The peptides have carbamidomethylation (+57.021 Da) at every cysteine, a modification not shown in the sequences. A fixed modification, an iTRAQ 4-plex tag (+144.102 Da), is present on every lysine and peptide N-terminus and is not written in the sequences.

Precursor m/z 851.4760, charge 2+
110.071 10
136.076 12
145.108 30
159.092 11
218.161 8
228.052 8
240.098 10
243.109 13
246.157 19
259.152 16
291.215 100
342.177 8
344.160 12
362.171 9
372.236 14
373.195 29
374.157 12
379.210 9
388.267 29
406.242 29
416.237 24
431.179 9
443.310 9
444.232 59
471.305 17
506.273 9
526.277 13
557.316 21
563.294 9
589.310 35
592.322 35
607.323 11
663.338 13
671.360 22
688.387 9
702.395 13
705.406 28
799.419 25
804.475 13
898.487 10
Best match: NNALNQVVLWDK (99%)
Formula: C71[13C]6H124N20[15N]2O21
Precursor error: -4.6 ppm
Share of listed intensity explained: 61%
Bond coverage: 11 of 11
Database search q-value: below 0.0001
Organism: Mus musculus
Precursor neutral mass: 1700.937 Da
Order not fixed by the main ion series: none
Peak labels: 291.215 -> y1 | 444.232 -> b3 | 592.322 -> y3 | 145.108 -> cleaved tag | 406.242 -> y2 | 373.195 -> b2 | 705.406 -> y4 | 799.419 -> b6 | 416.237 -> a3 | 671.360 -> b5 | 557.316 -> b4 | 259.152 -> b1 | 243.109 -> internal NQ | 804.475 -> y5 | 159.092 -> Imm-W | 898.487 -> b7 | 342.177 -> internal NQV

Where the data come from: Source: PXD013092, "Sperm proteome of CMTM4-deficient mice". Organism of origin: Mus musculus. Sample details: material: sperm; itraq mix: Cmtm4 knockout and wild type. Proteolysis: trypsin. Mass spectrometer used: Q Exactive.